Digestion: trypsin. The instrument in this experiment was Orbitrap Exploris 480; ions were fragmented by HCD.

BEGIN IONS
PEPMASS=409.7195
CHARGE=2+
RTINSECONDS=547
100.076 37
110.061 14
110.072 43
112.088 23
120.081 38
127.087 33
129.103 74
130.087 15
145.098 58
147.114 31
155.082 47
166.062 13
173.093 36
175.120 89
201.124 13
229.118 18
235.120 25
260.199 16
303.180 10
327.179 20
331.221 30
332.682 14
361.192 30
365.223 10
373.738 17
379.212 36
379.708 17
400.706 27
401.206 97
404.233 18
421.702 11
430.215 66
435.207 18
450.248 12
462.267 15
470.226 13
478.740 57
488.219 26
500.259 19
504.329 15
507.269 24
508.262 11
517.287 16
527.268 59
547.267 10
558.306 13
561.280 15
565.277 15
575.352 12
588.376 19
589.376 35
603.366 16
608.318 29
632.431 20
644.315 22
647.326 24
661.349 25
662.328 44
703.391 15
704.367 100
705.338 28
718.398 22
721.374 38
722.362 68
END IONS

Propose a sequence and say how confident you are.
{"PGFGERR": "strong, 95%"}

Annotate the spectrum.
112.088	imm R-NH3
120.081	imm F
127.087	a2
155.082	b2
175.120	y1
331.221	y2
332.682	y5++
361.192	y6++
401.206	p-NH3++
488.219	b5
500.259	y4-NH3
517.287	y4
644.315	b6
647.326	y5-NH3
721.374	y6

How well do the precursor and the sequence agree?
m/z calculated: 409.7170. Resulting error: +6.1 ppm.